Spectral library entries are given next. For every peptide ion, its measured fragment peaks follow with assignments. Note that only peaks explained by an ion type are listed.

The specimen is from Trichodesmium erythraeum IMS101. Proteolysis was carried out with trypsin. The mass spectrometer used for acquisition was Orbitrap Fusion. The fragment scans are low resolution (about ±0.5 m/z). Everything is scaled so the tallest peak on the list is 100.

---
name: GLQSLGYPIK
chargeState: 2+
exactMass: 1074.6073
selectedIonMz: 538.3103
mz_values: [905.5,888.5,778.4,777.4,690.4,578.3,577.3,520.3,503.2,368.2,357.2,299.1,260.1,171.1,147.1,143.1,136.1]
intensity_values: [13.5,18.9,22.0,46.5,15.0,20.6,56.8,19.2,9.7,14.6,100.0,17.0,11.1,17.8,21.9,44.2,11.2]
assignment: ["y8+","y8-NH3+","y7+ isotope","y7+","y6+","y5+ isotope","y5+","y4+","y4-NH3+","b4-H2O+","y3+","b3+","y2+","b2+","y1+","a2+","imm(Y)"]
Match confidence: 99%

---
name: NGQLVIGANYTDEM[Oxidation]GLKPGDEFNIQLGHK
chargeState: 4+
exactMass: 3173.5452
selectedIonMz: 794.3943
mz_values: [1355.6,1354.6,1086.6,1085.6,1073.4,1022.5,957.5,956.5,810.5,809.5,741.9,695.4,582.4,565.3,512.3,495.2,454.3,414.3,413.3,396.2,341.2,300.2,284.2,283.1,266.2,171.2,136.2]
intensity_values: [89.8,86.1,14.6,18.3,45.8,21.5,15.8,21.7,14.2,25.5,18.3,19.0,24.9,21.0,22.2,25.0,21.5,16.7,59.5,27.2,28.7,100.0,27.2,46.5,22.9,14.7,20.4]
assignment: ["y12+ isotope","y12+","y9+ isotope","y9+","y19++","y18++","y8+ isotope","y8+","y7+ isotope","y7+","y13++","y6+","y5+","y5-NH3+","b5+","b5-NH3+","y4+","b4+ isotope","b4+","b4-NH3+","y3+","b3+","y2+","b3-NH3+","y2-H2O+","y3++","imm(Y)"]
Match confidence: 99%

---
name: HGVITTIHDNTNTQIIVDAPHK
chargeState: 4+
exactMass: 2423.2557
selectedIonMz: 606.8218
mz_values: [893.5,892.4,780.4,779.4,767.3,722.3,702.8,693.8,667.3,666.3,652.3,595.3,586.2,568.3,567.3,544.8,452.3,407.3,381.2,363.2,294.2,284.2,195.1]
intensity_values: [23.8,38.9,53.9,100.0,44.6,21.5,51.9,57.7,37.2,99.9,46.9,45.4,19.5,26.4,69.1,23.2,46.5,19.9,60.5,18.6,32.1,27.3,30.9]
assignment: ["y8+ isotope","y8+","y7+ isotope","y7+","b14++","b7+","b13++","b13-H2O++","y6+ isotope","y6+","b12++","b11++","b11-H2O++","y5+ isotope","y5+","b10++","y4+","b4+","y3+","y3-H2O+","b3+","y2+","b2+"]
Match confidence: 99%